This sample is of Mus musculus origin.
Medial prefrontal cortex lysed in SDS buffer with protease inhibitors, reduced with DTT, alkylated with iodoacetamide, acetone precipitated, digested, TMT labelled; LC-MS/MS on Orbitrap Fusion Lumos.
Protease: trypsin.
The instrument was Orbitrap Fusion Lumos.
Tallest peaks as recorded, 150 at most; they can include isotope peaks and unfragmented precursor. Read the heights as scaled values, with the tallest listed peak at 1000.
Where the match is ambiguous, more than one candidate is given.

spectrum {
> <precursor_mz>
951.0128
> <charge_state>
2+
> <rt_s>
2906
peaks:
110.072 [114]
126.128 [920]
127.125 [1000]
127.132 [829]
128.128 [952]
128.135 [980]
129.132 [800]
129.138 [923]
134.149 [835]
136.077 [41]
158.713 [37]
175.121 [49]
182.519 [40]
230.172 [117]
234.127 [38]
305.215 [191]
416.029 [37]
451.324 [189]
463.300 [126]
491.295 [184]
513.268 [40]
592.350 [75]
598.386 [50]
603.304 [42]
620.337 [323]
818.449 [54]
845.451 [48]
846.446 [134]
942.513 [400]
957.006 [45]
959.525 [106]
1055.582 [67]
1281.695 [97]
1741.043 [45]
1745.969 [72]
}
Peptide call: [+304.2071]-WEPELPSC[+57.0215]FK[+304.2071]
Conf.: near certain, 99%
Calculated mass: 1900.0050 Da
Intensity explained: 92%
Protein match: Complement component receptor 1-like protein (Cr1l, Q64735)
Position in protein: 329-338
Protein's organism: Mus musculus
Fragment annotation:
126.128	reporter ion
127.125	reporter ion
127.132	reporter ion
128.128	reporter ion
128.135	reporter ion
129.132	reporter ion
129.138	reporter ion
134.149	reporter ion
305.215	cleaved tag
451.324	y1
463.300	a1
491.295	b1
592.350	a2
598.386	y2
620.337	b2
845.451	y4
846.446	b4
942.513	y5
959.525	b5
1055.582	y6
1281.695	y8